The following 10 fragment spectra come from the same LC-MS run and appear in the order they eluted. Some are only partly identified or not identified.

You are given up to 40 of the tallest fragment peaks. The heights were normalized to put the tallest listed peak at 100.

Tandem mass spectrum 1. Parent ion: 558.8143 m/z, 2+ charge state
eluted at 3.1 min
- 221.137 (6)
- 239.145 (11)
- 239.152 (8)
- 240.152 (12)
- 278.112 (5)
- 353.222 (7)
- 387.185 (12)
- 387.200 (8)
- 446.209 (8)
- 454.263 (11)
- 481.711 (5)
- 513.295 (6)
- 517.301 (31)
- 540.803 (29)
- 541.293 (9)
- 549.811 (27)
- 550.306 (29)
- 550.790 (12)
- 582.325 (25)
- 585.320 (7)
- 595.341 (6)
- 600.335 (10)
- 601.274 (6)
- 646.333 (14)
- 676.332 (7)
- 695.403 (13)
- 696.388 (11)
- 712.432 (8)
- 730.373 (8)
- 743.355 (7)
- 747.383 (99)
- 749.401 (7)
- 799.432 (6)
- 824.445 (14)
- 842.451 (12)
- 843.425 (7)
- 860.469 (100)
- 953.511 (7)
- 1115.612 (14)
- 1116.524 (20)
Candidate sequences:
* QKLTELQEK, very high, 99%
Ion assignments:
- 221.137 (6) (none)
- 239.145 (11) (none)
- 239.152 (8) (b2-H2O)
- 240.152 (12) (none)
- 278.112 (5) (none)
- 353.222 (7) (b3-NH3)
- 387.185 (12) (y3-NH3)
- 387.200 (8) (none)
- 446.209 (8) (none)
- 454.263 (11) (b4-NH3)
- 481.711 (5) (none)
- 513.295 (6) (none)
- 517.301 (31) (y4)
- 540.803 (29) (none)
- 541.293 (9) (none)
- 549.811 (27) (p-H2O^2+)
- 550.306 (29) (p-NH3^2+)
- 550.790 (12) (none)
- 582.325 (25) (b5-H2O)
- 585.320 (7) (none)
- 595.341 (6) (none)
- 600.335 (10) (b5)
- 601.274 (6) (none)
- 646.333 (14) (y5)
- 676.332 (7) (none)
- 695.403 (13) (b6-H2O)
- 696.388 (11) (b6-NH3)
- 712.432 (8) (none)
- 730.373 (8) (y6-NH3)
- 743.355 (7) (none)
- 747.383 (99) (y6)
- 749.401 (7) (none)
- 799.432 (6) (none)
- 824.445 (14) (b7-NH3)
- 842.451 (12) (y7-H2O)
- 843.425 (7) (none)
- 860.469 (100) (y7)
- 953.511 (7) (b8-NH3)
- 1115.612 (14) (none)
- 1116.524 (20) (none)

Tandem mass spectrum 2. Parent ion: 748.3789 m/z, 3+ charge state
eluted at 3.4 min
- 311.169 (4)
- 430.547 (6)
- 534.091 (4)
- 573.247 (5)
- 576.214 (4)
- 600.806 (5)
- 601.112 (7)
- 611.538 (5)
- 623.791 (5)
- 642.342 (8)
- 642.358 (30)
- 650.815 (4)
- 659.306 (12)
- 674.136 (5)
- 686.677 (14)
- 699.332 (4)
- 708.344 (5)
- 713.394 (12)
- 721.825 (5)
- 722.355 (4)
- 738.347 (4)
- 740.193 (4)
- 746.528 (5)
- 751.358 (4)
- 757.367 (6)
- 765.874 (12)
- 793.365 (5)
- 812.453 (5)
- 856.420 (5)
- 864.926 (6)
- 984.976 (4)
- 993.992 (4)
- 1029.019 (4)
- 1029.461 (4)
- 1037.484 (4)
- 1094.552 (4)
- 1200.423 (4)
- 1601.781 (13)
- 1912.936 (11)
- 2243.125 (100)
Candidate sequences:
* SVASGGNKKEETENVAPVNNAK, low, 60%
* anything else, low, 40%
Ion assignments:
- 311.169 (4) (int. PVN)
- 430.547 (6) (none)
- 534.091 (4) (none)
- 573.247 (5) (none)
- 576.214 (4) (none)
- 600.806 (5) (none)
- 601.112 (7) (none)
- 611.538 (5) (none)
- 623.791 (5) (none)
- 642.342 (8) (none)
- 642.358 (30) (y6)
- 650.815 (4) (b13-NH3^2+)
- 659.306 (12) (none)
- 674.136 (5) (none)
- 686.677 (14) (none)
- 699.332 (4) (y13-NH3^2+)
- 708.344 (5) (none)
- 713.394 (12) (y7)
- 721.825 (5) (none)
- 722.355 (4) (none)
- 738.347 (4) (none)
- 740.193 (4) (none)
- 746.528 (5) (none)
- 751.358 (4) (none)
- 757.367 (6) (b15-NH3^2+)
- 765.874 (12) (b15^2+)
- 793.365 (5) (none)
- 812.453 (5) (y8)
- 856.420 (5) (none)
- 864.926 (6) (none)
- 984.976 (4) (y19-NH3^2+)
- 993.992 (4) (none)
- 1029.019 (4) (y20^2+)
- 1029.461 (4) (none)
- 1037.484 (4) (none)
- 1094.552 (4) (none)
- 1200.423 (4) (none)
- 1601.781 (13) (b16)
- 1912.936 (11) (none)
- 2243.125 (100) (p)

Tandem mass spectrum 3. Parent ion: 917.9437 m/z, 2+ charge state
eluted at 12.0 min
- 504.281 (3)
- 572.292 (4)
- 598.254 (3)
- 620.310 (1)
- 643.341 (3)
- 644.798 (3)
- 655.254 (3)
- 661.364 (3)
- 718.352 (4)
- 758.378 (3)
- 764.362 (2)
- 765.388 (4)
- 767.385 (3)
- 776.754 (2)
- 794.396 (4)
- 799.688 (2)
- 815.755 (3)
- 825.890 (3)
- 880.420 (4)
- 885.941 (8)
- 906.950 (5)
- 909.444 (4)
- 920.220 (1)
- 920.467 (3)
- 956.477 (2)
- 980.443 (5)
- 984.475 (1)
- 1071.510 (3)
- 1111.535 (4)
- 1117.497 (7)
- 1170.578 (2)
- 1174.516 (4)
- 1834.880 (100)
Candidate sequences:
* SVDVFLGHTDVEEM(+15.99)IK, high, 90%
Ion assignments:
- 504.281 (3) (none)
- 572.292 (4) (none)
- 598.254 (3) (none)
- 620.310 (1) (none)
- 643.341 (3) (b6-H2O)
- 644.798 (3) (none)
- 655.254 (3) (none)
- 661.364 (3) (b6)
- 718.352 (4) (none)
- 758.378 (3) (y13-H2O^2+)
- 764.362 (2) (none)
- 765.388 (4) (none)
- 767.385 (3) (y13^2+)
- 776.754 (2) (none)
- 794.396 (4) (none)
- 799.688 (2) (none)
- 815.755 (3) (none)
- 825.890 (3) (none)
- 880.420 (4) (none)
- 885.941 (8) (none)
- 906.950 (5) (none)
- 909.444 (4) (p-NH3^2+)
- 920.220 (1) (none)
- 920.467 (3) (none)
- 956.477 (2) (b9)
- 980.443 (5) (y8)
- 984.475 (1) (none)
- 1071.510 (3) (b10)
- 1111.535 (4) (none)
- 1117.497 (7) (y9)
- 1170.578 (2) (b11)
- 1174.516 (4) (none)
- 1834.880 (100) (p)

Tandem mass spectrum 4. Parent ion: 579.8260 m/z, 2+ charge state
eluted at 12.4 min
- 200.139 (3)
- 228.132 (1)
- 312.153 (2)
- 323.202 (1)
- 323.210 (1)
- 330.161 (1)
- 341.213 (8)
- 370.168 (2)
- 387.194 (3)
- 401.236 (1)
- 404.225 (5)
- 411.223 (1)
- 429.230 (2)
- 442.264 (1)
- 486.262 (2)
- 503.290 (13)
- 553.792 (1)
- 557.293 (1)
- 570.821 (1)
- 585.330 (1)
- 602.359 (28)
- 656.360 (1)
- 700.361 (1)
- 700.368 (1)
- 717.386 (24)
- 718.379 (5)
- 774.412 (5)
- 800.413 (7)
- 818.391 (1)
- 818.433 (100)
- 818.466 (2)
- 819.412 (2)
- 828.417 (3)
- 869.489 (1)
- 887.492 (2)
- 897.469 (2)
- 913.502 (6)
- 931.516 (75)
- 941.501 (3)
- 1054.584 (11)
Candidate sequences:
* NLLTDVVTQR, very high, 99%
Ion assignments:
- 200.139 (3) (a2)
- 228.132 (1) (b2)
- 312.153 (2) (none)
- 323.202 (1) (none)
- 323.210 (1) (b3-H2O)
- 330.161 (1) (none)
- 341.213 (8) (b3)
- 370.168 (2) (none)
- 387.194 (3) (y3-NH3)
- 401.236 (1) (none)
- 404.225 (5) (y3)
- 411.223 (1) (none)
- 429.230 (2) (int. LTDV)
- 442.264 (1) (b4)
- 486.262 (2) (y4-NH3)
- 503.290 (13) (y4)
- 553.792 (1) (none)
- 557.293 (1) (b5)
- 570.821 (1) (p-H2O^2+)
- 585.330 (1) (y5-NH3)
- 602.359 (28) (y5)
- 656.360 (1) (b6)
- 700.361 (1) (y6-NH3)
- 700.368 (1) (none)
- 717.386 (24) (y6)
- 718.379 (5) (none)
- 774.412 (5) (none)
- 800.413 (7) (y7-H2O)
- 818.391 (1) (none)
- 818.433 (100) (y7)
- 818.466 (2) (none)
- 819.412 (2) (none)
- 828.417 (3) (none)
- 869.489 (1) (none)
- 887.492 (2) (none)
- 897.469 (2) (none)
- 913.502 (6) (y8-H2O)
- 931.516 (75) (y8)
- 941.501 (3) (none)
- 1054.584 (11) (none)

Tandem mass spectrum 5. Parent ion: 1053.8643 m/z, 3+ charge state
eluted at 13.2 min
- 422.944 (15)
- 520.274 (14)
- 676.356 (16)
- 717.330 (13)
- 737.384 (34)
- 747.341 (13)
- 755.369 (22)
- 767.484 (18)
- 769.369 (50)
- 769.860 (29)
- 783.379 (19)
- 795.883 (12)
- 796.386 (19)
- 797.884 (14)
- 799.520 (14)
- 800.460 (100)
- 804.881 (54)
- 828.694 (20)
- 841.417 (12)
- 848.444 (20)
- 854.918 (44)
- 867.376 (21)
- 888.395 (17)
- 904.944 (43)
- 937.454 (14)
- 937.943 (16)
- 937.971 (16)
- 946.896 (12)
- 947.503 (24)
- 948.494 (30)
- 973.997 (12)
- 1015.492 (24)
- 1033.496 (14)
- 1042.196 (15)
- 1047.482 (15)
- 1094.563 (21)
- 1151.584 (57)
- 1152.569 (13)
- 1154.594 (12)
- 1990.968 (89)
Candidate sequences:
* HQGTITVNEEGTQAAAVTTVGFM(+15.99)PLSTQVR, high, 90%
Ion assignments:
- 422.944 (15) (none)
- 520.274 (14) (none)
- 676.356 (16) (y12^2+)
- 717.330 (13) (none)
- 737.384 (34) (b7)
- 747.341 (13) (none)
- 755.369 (22) (none)
- 767.484 (18) (none)
- 769.369 (50) (b15^2+)
- 769.860 (29) (none)
- 783.379 (19) (none)
- 795.883 (12) (b16-H2O^2+)
- 796.386 (19) (b16-NH3^2+)
- 797.884 (14) (none)
- 799.520 (14) (none)
- 800.460 (100) (y7)
- 804.881 (54) (b16^2+)
- 828.694 (20) (none)
- 841.417 (12) (none)
- 848.444 (20) (none)
- 854.918 (44) (none)
- 867.376 (21) (none)
- 888.395 (17) (none)
- 904.944 (43) (b18^2+)
- 937.454 (14) (none)
- 937.943 (16) (none)
- 937.971 (16) (none)
- 946.896 (12) (none)
- 947.503 (24) (y8)
- 948.494 (30) (none)
- 973.997 (12) (none)
- 1015.492 (24) (none)
- 1033.496 (14) (b21^2+)
- 1042.196 (15) (none)
- 1047.482 (15) (none)
- 1094.563 (21) (y9)
- 1151.584 (57) (y10)
- 1152.569 (13) (none)
- 1154.594 (12) (none)
- 1990.968 (89) (b20-H2O)

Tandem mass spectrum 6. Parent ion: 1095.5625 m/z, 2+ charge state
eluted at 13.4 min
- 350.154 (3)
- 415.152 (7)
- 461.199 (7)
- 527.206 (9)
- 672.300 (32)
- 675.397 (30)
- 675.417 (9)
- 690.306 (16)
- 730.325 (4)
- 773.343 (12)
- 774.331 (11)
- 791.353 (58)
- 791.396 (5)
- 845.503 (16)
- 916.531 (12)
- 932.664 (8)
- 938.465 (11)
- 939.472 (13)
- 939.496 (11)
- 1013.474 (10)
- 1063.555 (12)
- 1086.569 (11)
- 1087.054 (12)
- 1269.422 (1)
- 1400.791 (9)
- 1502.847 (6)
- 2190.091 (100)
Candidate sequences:
* DVVM(+15.99)TQTPASVEAAVGGTVTIK, high, 90%
Ion assignments:
- 350.154 (3) (none)
- 415.152 (7) (none)
- 461.199 (7) (b4)
- 527.206 (9) (none)
- 672.300 (32) (b6-H2O)
- 675.397 (30) (y7)
- 675.417 (9) (none)
- 690.306 (16) (b6)
- 730.325 (4) (none)
- 773.343 (12) (b7-H2O)
- 774.331 (11) (b7-NH3)
- 791.353 (58) (b7)
- 791.396 (5) (none)
- 845.503 (16) (y9)
- 916.531 (12) (y10)
- 932.664 (8) (none)
- 938.465 (11) (none)
- 939.472 (13) (none)
- 939.496 (11) (none)
- 1013.474 (10) (none)
- 1063.555 (12) (p-CH4SO^2+)
- 1086.569 (11) (none)
- 1087.054 (12) (p-NH3^2+)
- 1269.422 (1) (none)
- 1400.791 (9) (none)
- 1502.847 (6) (none)
- 2190.091 (100) (none)

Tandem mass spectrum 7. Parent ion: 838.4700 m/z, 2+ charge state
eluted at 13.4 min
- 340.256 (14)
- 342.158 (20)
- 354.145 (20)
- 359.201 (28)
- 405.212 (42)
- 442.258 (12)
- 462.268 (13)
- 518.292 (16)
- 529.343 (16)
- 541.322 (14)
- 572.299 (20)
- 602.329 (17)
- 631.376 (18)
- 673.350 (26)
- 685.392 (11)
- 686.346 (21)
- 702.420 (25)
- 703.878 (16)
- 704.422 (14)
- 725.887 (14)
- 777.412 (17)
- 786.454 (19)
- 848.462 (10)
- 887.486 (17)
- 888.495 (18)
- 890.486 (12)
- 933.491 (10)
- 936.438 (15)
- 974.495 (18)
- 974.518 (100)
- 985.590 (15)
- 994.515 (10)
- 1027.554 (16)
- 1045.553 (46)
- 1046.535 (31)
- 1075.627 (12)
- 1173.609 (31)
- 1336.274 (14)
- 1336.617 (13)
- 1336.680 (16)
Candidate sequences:
* LLIYQASTLASGVPSR, very high, 99%
Ion assignments:
- 340.256 (14) (b3)
- 342.158 (20) (none)
- 354.145 (20) (none)
- 359.201 (28) (y3)
- 405.212 (42) (int. IYQ)
- 442.258 (12) (none)
- 462.268 (13) (none)
- 518.292 (16) (int. LIYQ)
- 529.343 (16) (none)
- 541.322 (14) (none)
- 572.299 (20) (none)
- 602.329 (17) (none)
- 631.376 (18) (b5)
- 673.350 (26) (y7)
- 685.392 (11) (b6-NH3)
- 686.346 (21) (none)
- 702.420 (25) (b6)
- 703.878 (16) (none)
- 704.422 (14) (none)
- 725.887 (14) (none)
- 777.412 (17) (none)
- 786.454 (19) (none)
- 848.462 (10) (none)
- 887.486 (17) (y9)
- 888.495 (18) (y9 13C)
- 890.486 (12) (b8)
- 933.491 (10) (none)
- 936.438 (15) (none)
- 974.495 (18) (none)
- 974.518 (100) (y10)
- 985.590 (15) (none)
- 994.515 (10) (none)
- 1027.554 (16) (y11-H2O)
- 1045.553 (46) (y11)
- 1046.535 (31) (none)
- 1075.627 (12) (none)
- 1173.609 (31) (y12)
- 1336.274 (14) (none)
- 1336.617 (13) (none)
- 1336.680 (16) (y13)

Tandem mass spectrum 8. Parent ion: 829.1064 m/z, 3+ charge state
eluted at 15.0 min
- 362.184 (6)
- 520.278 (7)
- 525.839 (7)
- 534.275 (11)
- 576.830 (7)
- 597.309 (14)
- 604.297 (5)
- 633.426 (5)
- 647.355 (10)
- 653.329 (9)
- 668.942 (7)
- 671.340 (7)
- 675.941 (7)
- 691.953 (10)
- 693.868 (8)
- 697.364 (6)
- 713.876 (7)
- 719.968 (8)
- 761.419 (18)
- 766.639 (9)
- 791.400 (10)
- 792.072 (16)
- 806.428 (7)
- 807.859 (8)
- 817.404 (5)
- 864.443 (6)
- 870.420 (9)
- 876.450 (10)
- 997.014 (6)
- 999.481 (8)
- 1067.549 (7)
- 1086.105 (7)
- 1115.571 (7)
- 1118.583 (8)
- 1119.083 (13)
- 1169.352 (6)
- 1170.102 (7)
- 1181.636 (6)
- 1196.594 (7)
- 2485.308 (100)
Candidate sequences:
* LHLEPGKEYLIM(+15.99)GLDGVTQDLK, high, 90%
Ion assignments:
- 362.184 (6) (none)
- 520.278 (7) (none)
- 525.839 (7) (none)
- 534.275 (11) (b9^2+)
- 576.830 (7) (none)
- 597.309 (14) (none)
- 604.297 (5) (none)
- 633.426 (5) (none)
- 647.355 (10) (b6)
- 653.329 (9) (y12^2+)
- 668.942 (7) (none)
- 671.340 (7) (none)
- 675.941 (7) (none)
- 691.953 (10) (none)
- 693.868 (8) (none)
- 697.364 (6) (none)
- 713.876 (7) (none)
- 719.968 (8) (none)
- 761.419 (18) (none)
- 766.639 (9) (none)
- 791.400 (10) (y14^2+)
- 792.072 (16) (none)
- 806.428 (7) (none)
- 807.859 (8) (none)
- 817.404 (5) (none)
- 864.443 (6) (none)
- 870.420 (9) (none)
- 876.450 (10) (none)
- 997.014 (6) (y18^2+)
- 999.481 (8) (none)
- 1067.549 (7) (b9)
- 1086.105 (7) (none)
- 1115.571 (7) (none)
- 1118.583 (8) (none)
- 1119.083 (13) (none)
- 1169.352 (6) (none)
- 1170.102 (7) (b21^2+)
- 1181.636 (6) (none)
- 1196.594 (7) (none)
- 2485.308 (100) (none)

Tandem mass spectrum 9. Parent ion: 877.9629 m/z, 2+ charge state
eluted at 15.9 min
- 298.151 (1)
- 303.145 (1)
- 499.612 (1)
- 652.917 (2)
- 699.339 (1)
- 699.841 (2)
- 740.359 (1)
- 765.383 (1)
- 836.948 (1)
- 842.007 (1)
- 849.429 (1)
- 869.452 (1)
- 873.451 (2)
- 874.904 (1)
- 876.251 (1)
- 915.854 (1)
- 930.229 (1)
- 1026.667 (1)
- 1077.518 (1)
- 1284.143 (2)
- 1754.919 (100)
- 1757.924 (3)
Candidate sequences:
* YRGEGNTWLTAFVLK, low, 60%
* anything else, low, 40%
Ion assignments:
- 298.151 (1) (none)
- 303.145 (1) (b2-NH3)
- 499.612 (1) (none)
- 652.917 (2) (none)
- 699.339 (1) (none)
- 699.841 (2) (none)
- 740.359 (1) (none)
- 765.383 (1) (none)
- 836.948 (1) (none)
- 842.007 (1) (none)
- 849.429 (1) (none)
- 869.452 (1) (p-NH3^2+)
- 873.451 (2) (none)
- 874.904 (1) (none)
- 876.251 (1) (none)
- 915.854 (1) (none)
- 930.229 (1) (none)
- 1026.667 (1) (none)
- 1077.518 (1) (b9)
- 1284.143 (2) (none)
- 1754.919 (100) (p)
- 1757.924 (3) (none)

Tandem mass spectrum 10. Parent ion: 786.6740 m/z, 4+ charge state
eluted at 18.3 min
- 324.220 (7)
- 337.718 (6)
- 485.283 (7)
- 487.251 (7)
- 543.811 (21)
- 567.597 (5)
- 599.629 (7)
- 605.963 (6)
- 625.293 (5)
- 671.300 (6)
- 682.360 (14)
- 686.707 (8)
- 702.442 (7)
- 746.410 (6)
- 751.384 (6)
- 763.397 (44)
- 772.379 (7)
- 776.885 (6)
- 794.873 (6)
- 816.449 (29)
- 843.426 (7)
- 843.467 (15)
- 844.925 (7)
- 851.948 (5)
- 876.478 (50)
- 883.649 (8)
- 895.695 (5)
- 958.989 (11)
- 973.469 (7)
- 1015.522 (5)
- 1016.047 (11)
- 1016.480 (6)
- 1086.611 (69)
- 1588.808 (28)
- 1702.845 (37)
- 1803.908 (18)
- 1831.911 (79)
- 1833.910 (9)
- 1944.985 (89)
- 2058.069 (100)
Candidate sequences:
* FRVVSLDENFRPQNELIPLLYIQDPK, high, 90%
Ion assignments:
- 324.220 (7) (none)
- 337.718 (6) (none)
- 485.283 (7) (b4-NH3)
- 487.251 (7) (y4)
- 543.811 (21) (y9^2+)
- 567.597 (5) (none)
- 599.629 (7) (none)
- 605.963 (6) (none)
- 625.293 (5) (none)
- 671.300 (6) (none)
- 682.360 (14) (b11^2+)
- 686.707 (8) (b17^3+)
- 702.442 (7) (b6)
- 746.410 (6) (none)
- 751.384 (6) (none)
- 763.397 (44) (y6)
- 772.379 (7) (none)
- 776.885 (6) (none)
- 794.873 (6) (none)
- 816.449 (29) (none)
- 843.426 (7) (b14-NH3^2+)
- 843.467 (15) (none)
- 844.925 (7) (none)
- 851.948 (5) (b14^2+)
- 876.478 (50) (y7)
- 883.649 (8) (none)
- 895.695 (5) (none)
- 958.989 (11) (none)
- 973.469 (7) (none)
- 1015.522 (5) (none)
- 1016.047 (11) (none)
- 1016.480 (6) (none)
- 1086.611 (69) (y9)
- 1588.808 (28) (b13)
- 1702.845 (37) (b14)
- 1803.908 (18) (a15)
- 1831.911 (79) (b15)
- 1833.910 (9) (none)
- 1944.985 (89) (b16)
- 2058.069 (100) (b17)

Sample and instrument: The proteins were cleaved with trypsin.